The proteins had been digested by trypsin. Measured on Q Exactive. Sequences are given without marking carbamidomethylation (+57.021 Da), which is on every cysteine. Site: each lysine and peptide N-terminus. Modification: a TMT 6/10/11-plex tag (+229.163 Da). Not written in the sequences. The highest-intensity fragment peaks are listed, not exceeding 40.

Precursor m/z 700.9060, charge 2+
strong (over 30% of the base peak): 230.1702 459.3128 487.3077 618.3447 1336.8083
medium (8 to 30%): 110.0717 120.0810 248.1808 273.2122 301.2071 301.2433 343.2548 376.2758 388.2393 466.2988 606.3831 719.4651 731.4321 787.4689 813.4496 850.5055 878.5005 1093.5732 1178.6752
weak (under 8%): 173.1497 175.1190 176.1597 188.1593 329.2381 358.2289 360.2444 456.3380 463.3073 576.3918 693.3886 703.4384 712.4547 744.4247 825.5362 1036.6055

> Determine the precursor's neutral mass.
Multiplying (m/z − 1.00728) by 2 gives a neutral mass of 1399.797 Da.

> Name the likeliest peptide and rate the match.
#1 ASVMLFM[Oxidation]K | confident

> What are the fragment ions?
y1 376.2758, b1 301.2071, b2 388.2393, b3 487.3077, b4 618.3447, b5 731.4321, b6 878.5005, y3-CH4SO 606.3831, y4-CH4SO 719.4651, y7-CH4SO 1036.6055, a1 273.2122, a2 360.2444, a3 459.3128, a5 703.4384, a6 850.5055, Imm-F 120.0810, whole tag 230.1702

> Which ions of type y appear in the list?
y1.

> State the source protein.
Glutaredoxin-3 (GLRX3, O76003), residues 246 to 253.